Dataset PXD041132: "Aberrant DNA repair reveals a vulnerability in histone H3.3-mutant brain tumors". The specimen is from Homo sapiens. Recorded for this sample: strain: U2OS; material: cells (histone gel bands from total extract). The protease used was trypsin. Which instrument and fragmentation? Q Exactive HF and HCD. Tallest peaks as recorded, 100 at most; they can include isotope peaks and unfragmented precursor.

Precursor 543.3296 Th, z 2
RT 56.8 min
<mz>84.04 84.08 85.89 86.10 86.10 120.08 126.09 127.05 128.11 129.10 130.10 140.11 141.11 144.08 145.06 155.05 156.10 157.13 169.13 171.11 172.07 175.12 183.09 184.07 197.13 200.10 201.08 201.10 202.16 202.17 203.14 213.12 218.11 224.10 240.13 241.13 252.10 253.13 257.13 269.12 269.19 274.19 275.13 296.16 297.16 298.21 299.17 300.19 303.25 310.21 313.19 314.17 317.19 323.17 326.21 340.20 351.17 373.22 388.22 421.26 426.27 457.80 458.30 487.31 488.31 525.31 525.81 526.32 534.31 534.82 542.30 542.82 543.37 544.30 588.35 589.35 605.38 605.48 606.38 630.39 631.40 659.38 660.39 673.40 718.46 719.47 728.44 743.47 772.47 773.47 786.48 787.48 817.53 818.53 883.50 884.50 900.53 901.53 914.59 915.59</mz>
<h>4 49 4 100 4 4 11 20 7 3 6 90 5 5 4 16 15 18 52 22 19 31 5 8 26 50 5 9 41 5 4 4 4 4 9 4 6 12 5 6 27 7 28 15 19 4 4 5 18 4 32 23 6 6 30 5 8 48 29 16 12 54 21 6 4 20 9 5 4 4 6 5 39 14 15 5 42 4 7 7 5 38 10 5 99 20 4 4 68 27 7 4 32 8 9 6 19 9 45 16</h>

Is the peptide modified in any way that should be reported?
Yes. What should be reported: propionylation on K6.

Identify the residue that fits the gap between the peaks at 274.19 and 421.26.
It works out to 147.07, which fits phenylalanine (F) (residue mass 147.07).

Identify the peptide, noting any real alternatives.
GNPVLK(+56.03)FVR (90%)

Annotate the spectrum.
mz,ion
86.10,immonium L/I
120.08,immonium F
144.08,a2
155.05,b2-NH3
172.07,b2
175.12,y1
241.13,a3
252.10,b3-NH3
269.12,b3
274.19,y2
310.21,int(PVL)
351.17,b4-NH3
421.26,y3
457.80,y7++
458.30,y7++ iso1
534.82,p-NH3++
588.35,y4-NH3
589.35,y4-NH3 iso1
605.38,y4
606.38,y4 iso1
718.46,y5
719.47,y5 iso1
817.53,y6
818.53,y6 iso1
914.59,y7
915.59,y7 iso1

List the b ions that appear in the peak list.
b2 and b3.

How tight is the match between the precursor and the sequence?
Calculated m/z: 543.3269; error: +4.9 ppm.

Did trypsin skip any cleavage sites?
No site was missed.

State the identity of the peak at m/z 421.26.
The ion observed at m/z 421.26 is y3. It represents the last 3 residues (FVR), charge 1+.